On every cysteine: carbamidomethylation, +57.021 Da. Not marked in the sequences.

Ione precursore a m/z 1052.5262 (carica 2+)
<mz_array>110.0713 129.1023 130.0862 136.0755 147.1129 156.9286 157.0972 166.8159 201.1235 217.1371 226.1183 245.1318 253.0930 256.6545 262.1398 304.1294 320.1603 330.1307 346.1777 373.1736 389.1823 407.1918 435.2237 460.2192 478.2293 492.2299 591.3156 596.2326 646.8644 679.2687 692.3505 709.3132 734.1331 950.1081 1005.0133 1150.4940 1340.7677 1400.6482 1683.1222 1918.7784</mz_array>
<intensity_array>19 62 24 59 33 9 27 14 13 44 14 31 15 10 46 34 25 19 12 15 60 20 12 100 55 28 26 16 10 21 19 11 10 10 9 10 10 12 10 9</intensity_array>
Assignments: y1 +K (147.1129), y2 +D (262.1398), y4 +TE (492.2299), y6 +TV (692.3505), y12 (1400.6482), b1 +[+43.0058]-I (157.0972), b2 +Y (320.1603), b3 +S (407.1918), b4 +A (478.2293), b5 +L (591.3156), y1-NH3 (130.0862), y3-H2O (373.1736), b3-H2O (389.1823), b4-H2O (460.2192), a1 (129.1023), int. VT (201.1235), int. HD (253.0930), int. YSAL (435.2237), H immonium (110.0713), Y immonium (136.0755)
Putative IDs:
* [+43.0058]-IYSALILHDDEVTVTEDK, probability 99%
Mods: carbamylation on the N-terminus
Molecular formula: C92H146N22O34
Mass error: +0.3 ppm
Bond coverage: 10 of 17
Protein match: Large ribosomal subunit protein P1 (RPLP1, P05386)
Taxon: Homo sapiens
Neutral mass: 2103.038 Da

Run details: Sample: Homo sapiens. Sample conditions: clinical group: histologically normal; time: adult; material: monocytes; extract: basic reversed-phase peptide fractionation; method: basic reversed-phase fractionation, LTQ Orbitrap Velos; fraction: 11. Tandem mass spectra were obtained by HCD.